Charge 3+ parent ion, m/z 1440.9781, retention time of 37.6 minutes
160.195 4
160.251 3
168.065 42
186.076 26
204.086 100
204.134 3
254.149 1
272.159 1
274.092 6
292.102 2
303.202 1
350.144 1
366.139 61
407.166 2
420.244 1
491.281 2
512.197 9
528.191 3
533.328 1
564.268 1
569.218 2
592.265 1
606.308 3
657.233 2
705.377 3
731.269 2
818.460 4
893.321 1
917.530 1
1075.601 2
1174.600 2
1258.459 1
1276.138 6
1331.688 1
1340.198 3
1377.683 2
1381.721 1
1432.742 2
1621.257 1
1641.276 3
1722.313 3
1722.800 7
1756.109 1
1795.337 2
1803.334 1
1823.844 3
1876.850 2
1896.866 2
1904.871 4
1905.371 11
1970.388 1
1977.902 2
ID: GLTLQNSQWMNGTVIVDSTVGK with an N-glycan of about 1972 Da, composition not settled, taking the precursor as the M+1 isotope peak
Probability correct: 90%
Matched peaks: 204.13 is y2, 303.20 is y3, 491.28 is y5, 606.31 is y6, 705.38 is y7, 818.46 is y8, 917.53 is y9, 1075.60 is y11, 272.16 is b3, 254.15 is b3-H2O, 168.07 is HexNAc-2H2O, 186.08 is HexNAc-H2O, 204.09 is HexNAc, 366.14 is HexHexNAc, 512.20 is HexHexNAcFuc, 528.19 is Hex2HexNAc, 1174.60 is Y0++, 1276.14 is Y1++, 1377.68 is Y2++

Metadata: Proteins were cut into peptides with trypsin. Fragmentation: HCD.